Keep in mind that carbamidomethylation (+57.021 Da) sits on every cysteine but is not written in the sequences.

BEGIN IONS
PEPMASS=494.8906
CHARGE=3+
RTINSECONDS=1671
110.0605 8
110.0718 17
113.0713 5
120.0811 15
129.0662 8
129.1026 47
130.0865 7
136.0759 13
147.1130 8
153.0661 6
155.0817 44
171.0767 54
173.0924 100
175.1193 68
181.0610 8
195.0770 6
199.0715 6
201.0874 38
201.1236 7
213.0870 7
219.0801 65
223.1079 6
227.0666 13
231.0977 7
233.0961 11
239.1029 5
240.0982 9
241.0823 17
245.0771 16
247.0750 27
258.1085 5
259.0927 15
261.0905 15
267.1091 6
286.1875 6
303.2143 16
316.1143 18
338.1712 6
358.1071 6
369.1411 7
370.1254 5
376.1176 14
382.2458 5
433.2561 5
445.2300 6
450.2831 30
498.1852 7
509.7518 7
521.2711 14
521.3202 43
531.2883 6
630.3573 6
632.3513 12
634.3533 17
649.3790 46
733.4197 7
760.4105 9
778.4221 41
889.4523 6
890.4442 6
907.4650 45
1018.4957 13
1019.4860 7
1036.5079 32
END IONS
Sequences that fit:
1) AEDMEEEQAFKR: 99%
PTMs: none | Theoretical neutral mass: 1481.6457 Da | Intensity explained: 69% | Cleavages seen: 10 of 11 | Protein match: Heterogeneous nuclear ribonucleoprotein K (Hnrnpk, P61979) | Residues: 24-35 | Observed mass: 1481.650 Da | Specificity: one end was not made by the enzyme | Order not fixed by the main ion series: A1-E2
Matched peaks:
- imm. F, 120.0811
- a2, 173.0924
- y1, 175.1193
- b2, 201.0874
- DM-CO internal, 219.0801
- ED-H2O internal, 227.0666
- EE-CO internal, 231.0977
- ME-CO internal, 233.0961
- EQ-H2O internal, 240.0982
- EE-H2O internal, 241.0823
- ED internal, 245.0771
- DM internal, 247.0750
- EQ internal, 258.1085
- EE internal, 259.0927
- ME internal, 261.0905
- y2-NH3, 286.1875
- y2, 303.2143
- b3, 316.1143
- EDM-H2O internal, 358.1071
- EDM internal, 376.1176
- y3-NH3, 433.2561
- y7-H2O^2, 445.2300
- y3, 450.2831
- y8-H2O^2, 509.7518
- y4, 521.3202
- y5-NH3, 632.3513
- y5, 649.3790
- y6-H2O, 760.4105
- y6, 778.4221
- y7-H2O, 889.4523
- y7-NH3, 890.4442
- y7, 907.4650
- y8-H2O, 1018.4957
- y8-NH3, 1019.4860
- y8, 1036.5079

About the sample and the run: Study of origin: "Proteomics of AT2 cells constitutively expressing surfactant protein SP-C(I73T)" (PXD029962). The sample originates from Mus musculus. Experimental condition: strain: C57BL/6J; material: isolated lung alveolar type 2 cells; genotype: Sftpc I73T knock-in with Emc3 deletion in AT2 cells (I73T/CreERT;Emc3 flox/flox). Cleaved with trypsin. Peptides were fragmented with HCD and the spectra were recorded on Q Exactive HF.